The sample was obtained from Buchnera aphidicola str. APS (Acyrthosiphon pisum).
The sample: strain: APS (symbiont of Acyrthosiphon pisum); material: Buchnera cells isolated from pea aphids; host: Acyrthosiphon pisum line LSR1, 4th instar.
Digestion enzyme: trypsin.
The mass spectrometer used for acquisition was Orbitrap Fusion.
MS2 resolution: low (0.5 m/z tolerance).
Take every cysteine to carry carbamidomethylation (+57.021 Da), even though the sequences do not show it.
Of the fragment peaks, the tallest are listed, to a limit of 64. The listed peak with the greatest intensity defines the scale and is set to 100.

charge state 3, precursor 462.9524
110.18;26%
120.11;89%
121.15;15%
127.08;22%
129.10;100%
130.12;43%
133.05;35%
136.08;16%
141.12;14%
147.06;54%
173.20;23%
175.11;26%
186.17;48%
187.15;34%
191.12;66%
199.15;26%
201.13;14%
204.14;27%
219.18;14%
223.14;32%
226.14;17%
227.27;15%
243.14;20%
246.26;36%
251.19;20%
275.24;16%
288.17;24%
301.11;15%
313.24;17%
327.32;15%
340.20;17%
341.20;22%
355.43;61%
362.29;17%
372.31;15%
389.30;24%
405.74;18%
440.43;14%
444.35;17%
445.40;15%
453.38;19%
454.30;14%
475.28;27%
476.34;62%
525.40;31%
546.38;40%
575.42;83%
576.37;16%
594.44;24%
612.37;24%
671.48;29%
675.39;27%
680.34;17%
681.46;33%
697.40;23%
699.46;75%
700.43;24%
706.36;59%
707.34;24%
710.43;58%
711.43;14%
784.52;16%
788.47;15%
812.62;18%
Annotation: y1 (147.06) | y2 (275.24) | a3 (327.32) | b3 (355.43) | y3 (389.30) | a4 (440.43) | y4 (476.34) | b5 (525.40) | y5 (575.42) | y5 isotope (576.37) | b6-H2O (594.44) | y6-NH3 or a7 (671.48) | b7 (699.46) | b7 isotope (700.43) | b8 (812.62)
Best hit: RVVIGSSIVSNKK
Probability correct: 99%
Chemical formula: C60H111N19O18; Precursor error: -0.1 ppm; Share of listed intensity explained: 29%; Measured neutral mass: 1385.835 Da